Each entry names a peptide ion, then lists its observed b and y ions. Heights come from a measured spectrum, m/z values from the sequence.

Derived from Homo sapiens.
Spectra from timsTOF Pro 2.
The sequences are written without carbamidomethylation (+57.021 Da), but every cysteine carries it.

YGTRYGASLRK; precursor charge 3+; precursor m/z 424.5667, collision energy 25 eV
1) 221.092,18 b2
2) 252.169,21 y4 2+
3) 287.687,27 y5 2+
4) 303.214,33 y2
5) 321.156,17 b5 2+
6) 349.666,14 b6 2+
7) 385.185,2 b7 2+
8) 416.298,29 y3
9) 475.780,27 y8 2+
10) 478.241,16 b4
11) 503.330,69 y4
12) 526.304,123 y9 2+
13) 554.815,999 y10 2+
14) 563.294,34 b10 2+
15) 574.367,36 y5
16) 631.389,26 y6
17) 641.304,5 b5
18) 698.326,14 b6
19) 769.363,16 b7
20) 794.452,22 y7
21) 856.395,18 b8

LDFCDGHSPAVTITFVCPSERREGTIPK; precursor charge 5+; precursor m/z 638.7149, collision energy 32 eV
1) 229.118,927 b2
2) 244.166,485 y2
3) 515.319,616 y5
4) 536.217,784 b4
5) 550.727,502 b10 2+
6) 635.349,557 y11 2+
7) 650.785,736 b12 2+
8) 715.364,461 y12 2+
9) 764.899,616 y13 2+
10) 800.462,347 y7
11) 838.433,843 y14 2+
12) 845.325,347 b7
13) 888.957,885 y15 2+
14) 932.357,245 b8
15) 945.499,586 y16 2+
16) 956.564,437 y8
17) 996.023,999 y17 2+
18) 1045.557,455 y18 2+
19) 1081.075,544 y19 2+
20) 1100.447,275 b10
21) 1129.602,389 y20 2+
22) 1199.515,371 b11
23) 1300.563,120 b12

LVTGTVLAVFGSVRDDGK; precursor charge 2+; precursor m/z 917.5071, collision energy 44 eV
1) 472.277,643 b5
2) 571.345,650 b6
3) 684.429,582 b7
4) 689.358,454 y6
5) 755.466,552 b8
6) 776.390,717 y7
7) 833.411,374 y8
8) 854.535,362 b9
9) 980.480,999 y9
10) 1001.603,368 b10
11) 1079.548,478 y10
12) 1150.585,362 y11
13) 1263.669,600 y12
14) 1520.807,178 y15
15) 1630.880,380 b16